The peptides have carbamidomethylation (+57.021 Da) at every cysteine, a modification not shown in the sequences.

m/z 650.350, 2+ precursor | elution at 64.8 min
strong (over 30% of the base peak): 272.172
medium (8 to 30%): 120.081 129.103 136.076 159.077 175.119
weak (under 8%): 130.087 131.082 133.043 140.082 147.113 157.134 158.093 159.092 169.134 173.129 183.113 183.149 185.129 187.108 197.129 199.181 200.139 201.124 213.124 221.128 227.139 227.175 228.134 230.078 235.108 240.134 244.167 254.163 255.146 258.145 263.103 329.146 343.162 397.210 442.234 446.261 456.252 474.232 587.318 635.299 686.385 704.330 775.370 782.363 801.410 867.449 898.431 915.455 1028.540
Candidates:
1. SAIINDVLSDPR: 99%
Chemical formula: C55H94N16O20
Calculated mass: 1298.6830 Da
Intensity explained: 69%
Backbone bonds with an ion: 8 of 11
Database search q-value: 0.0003
Observed mass: 1298.685 Da
Order taken from the database: S1-A2, S9-D10
Annotation:
y2	272.172
y1	175.119
b2	159.077
y8	915.455
y2-NH3	255.146
a2	131.082
int. II-CO	199.181
y6	686.385
int. IND	343.162
int. NDV	329.146
y5	587.318
y7	801.410
y2-H2O	254.163
y1-NH3	158.093
int. ND	230.078
int. LS	201.124
int. IN	228.134
int. LS-CO	173.129
int. II	227.175
int. AI-CO	157.134
int. INDV	442.234
int. AI	185.129
y4	474.232
a3	244.167
int. IN-CO	200.139
y8-NH3	898.431
int. LS-H2O	183.113

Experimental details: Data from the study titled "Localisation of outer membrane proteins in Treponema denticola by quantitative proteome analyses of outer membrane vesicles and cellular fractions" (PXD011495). Taxon: Treponema denticola ATCC 35405. Experimental condition: strain: ATCC 35405. Protease used: trypsin. Note that the data were acquired on Q Exactive with HCD fragmentation.